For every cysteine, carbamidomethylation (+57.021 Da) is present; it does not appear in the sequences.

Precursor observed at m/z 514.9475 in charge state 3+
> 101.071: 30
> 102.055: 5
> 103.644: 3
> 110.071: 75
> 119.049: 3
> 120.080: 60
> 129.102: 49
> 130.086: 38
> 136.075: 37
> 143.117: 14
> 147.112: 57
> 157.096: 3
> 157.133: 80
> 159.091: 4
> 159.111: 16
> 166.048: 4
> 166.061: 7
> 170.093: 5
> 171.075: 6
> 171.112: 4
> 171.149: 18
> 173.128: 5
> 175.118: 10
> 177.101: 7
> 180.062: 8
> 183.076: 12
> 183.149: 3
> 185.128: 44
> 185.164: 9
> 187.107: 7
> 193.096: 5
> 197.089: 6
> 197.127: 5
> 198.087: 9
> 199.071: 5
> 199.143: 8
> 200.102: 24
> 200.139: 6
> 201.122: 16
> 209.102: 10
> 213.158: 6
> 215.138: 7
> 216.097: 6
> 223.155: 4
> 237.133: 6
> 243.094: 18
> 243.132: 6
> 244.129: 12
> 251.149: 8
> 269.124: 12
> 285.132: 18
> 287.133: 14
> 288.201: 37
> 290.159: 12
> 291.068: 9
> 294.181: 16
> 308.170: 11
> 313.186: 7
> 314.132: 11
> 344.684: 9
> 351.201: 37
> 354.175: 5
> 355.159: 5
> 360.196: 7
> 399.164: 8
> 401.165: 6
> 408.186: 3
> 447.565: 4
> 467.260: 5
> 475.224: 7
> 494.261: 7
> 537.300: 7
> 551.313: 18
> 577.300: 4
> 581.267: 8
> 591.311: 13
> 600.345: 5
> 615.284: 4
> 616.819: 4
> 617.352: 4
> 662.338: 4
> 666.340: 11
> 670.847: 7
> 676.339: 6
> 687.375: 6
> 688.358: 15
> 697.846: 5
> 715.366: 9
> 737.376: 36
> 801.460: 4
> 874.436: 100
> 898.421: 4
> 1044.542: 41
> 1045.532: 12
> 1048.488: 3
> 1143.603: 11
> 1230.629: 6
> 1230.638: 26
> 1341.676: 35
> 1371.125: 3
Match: IAQSVGLHADSIGFK
Match probability: 0.99
Molecular formula: C69H111N19O21
Monoisotopic mass: 1541.8202 Da
Bonds covered: 13 of 14
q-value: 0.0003
Assignments: 101.071 [Q immonium], 110.071 [H immonium], 120.080 [F immonium], 129.102 [y1-H2O+], 130.086 [y1-NH3+], 143.117 [internal-GL-CO], 147.112 [y1+], 157.096 [internal-VG], 157.133 [a2+], 159.111 [internal-SV-CO], 171.112 [internal-GL], 173.128 [internal-SI-CO], 185.128 [b2+], 187.107 [internal-SV], 198.087 [internal-QS-H2O], 200.102 [internal-AQ], 201.122 [internal-SI], 209.102 [internal-HA], 216.097 [internal-QS], 223.155 [internal-LH-CO], 244.129 [internal-SVG], 251.149 [internal-LH], 269.124 [internal-AQS-H2O], 287.133 [internal-AQS], 294.181 [y2+], 308.170 [internal-GLH], 313.186 [b3+], 351.201 [y3+], 494.261 [y9++], 551.313 [y5+], 616.819 [b13-NH3++], 666.340 [y6+], 670.847 [y13-H2O++], 715.366 [y14++], 737.376 [y7+], 874.436 [y8+], 1044.542 [y10+], 1143.603 [y11+], 1230.638 [y12+], 1341.676 [y13-NH3+]

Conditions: The protein sample was treated with trypsin for digestion. Acquisition instrument: Q Exactive. Fragments with a clear isotope pattern were recalculated as singly charged ions.